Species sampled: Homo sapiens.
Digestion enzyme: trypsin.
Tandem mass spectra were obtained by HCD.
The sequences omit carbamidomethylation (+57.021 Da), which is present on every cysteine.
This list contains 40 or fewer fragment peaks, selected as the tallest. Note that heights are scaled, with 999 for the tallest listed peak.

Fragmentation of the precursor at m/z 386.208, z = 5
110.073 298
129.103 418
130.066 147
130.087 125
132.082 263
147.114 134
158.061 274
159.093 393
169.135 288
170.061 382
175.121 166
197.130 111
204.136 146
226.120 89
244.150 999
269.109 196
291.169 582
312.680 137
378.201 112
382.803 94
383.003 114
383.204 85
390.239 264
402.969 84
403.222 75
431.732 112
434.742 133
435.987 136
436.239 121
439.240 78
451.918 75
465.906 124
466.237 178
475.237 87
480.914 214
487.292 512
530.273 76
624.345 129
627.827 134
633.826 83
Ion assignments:
110.073  immonium H
129.103  y(1)-H2O
130.087  y(1)-NH3
147.114  y(1)
159.093  immonium W
169.135  int PV-CO
197.130  int PV
204.136  y(2)
244.150  y(5)++
269.109  int MH
291.169  y(3)
312.680  y(6)++
378.201  y(7)++
382.803  precursor-NH3^5
383.003  precursor-NH3^5 isotope
383.204  precursor-NH3^5 2nd isotope
390.239  y(4)
434.742  y(8)++
480.914  b(12)+++
487.292  y(5)
530.273  b(9)++
624.345  y(6)
Best candidate: WKRDSSGNKIMHPVSGK
Certainty: secure
PTMs: none; Elemental formula: C83H135N27O24S; Explained intensity: 68%; Cleavages seen: 8 of 16; Species: Homo sapiens; Measured neutral mass: 1926.004 Da; Order not shown by the fragments: W1-K9